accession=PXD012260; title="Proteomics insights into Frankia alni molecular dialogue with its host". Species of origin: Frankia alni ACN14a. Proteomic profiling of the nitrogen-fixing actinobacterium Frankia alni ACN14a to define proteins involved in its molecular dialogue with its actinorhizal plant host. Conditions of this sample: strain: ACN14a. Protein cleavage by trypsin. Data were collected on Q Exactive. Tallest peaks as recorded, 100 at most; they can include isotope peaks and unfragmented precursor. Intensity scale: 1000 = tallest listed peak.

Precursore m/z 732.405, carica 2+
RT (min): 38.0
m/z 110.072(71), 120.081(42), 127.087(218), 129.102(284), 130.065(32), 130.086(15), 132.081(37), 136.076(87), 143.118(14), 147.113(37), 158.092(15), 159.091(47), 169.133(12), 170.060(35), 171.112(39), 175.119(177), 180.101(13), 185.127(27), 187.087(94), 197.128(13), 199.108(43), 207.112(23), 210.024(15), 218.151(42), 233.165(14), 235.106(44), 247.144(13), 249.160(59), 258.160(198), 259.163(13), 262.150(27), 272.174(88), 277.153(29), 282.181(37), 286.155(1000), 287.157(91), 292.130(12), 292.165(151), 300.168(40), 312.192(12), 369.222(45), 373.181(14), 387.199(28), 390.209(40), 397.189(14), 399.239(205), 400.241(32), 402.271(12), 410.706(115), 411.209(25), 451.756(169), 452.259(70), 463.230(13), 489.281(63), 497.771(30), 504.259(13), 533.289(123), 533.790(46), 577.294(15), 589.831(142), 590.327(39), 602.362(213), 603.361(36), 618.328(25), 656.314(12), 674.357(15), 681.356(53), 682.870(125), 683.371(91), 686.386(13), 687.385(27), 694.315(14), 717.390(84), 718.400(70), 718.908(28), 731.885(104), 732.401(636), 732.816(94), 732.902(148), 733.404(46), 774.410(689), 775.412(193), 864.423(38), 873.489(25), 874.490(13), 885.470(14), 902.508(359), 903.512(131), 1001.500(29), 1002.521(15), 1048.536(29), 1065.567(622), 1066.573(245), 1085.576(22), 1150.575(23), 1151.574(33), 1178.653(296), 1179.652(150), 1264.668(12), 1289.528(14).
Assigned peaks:
286.155: b2
774.410: y7
732.401: precursor++
1065.567: y9
902.508: y8
1178.653: y10
1066.573: y9 iso1
602.362: y5
399.239: b3
258.160: a2
775.412: y7 iso1
175.119: y1
451.756: y8++
292.165: int. YK
1179.652: y10 iso1
732.902: precursor++ iso1
589.831: y10++
903.512: y8 iso1
682.870: y11++
533.289: y9++
683.371: y11++ iso1
287.157: b2 iso1
136.076: immonium Y
717.390: y6
452.259: y8++ iso1
718.400: y6 iso1
489.281: y4
249.160: int. IY-CO
159.091: immonium W
533.790: y9++ iso1
733.404: precursor++ iso2
390.209: y3
590.327: y10++ iso1
603.361: y5 iso1
400.241: b3 iso1
1048.536: y9-NH3
277.153: int. IY
262.150: y2
674.357: y11-NH3++
158.092: y1-NH3
885.470: y8-NH3
373.181: y3-NH3
259.163: a2 iso1
Proposed sequence: VWIYKGDIVQSR (0.99)
Theoretical neutral mass: 1462.7932 Da; Matched intensity: 76%; Protein: Small ribosomal subunit protein uS3 (rpsC, Q0RRR5); Protein positions: 199-210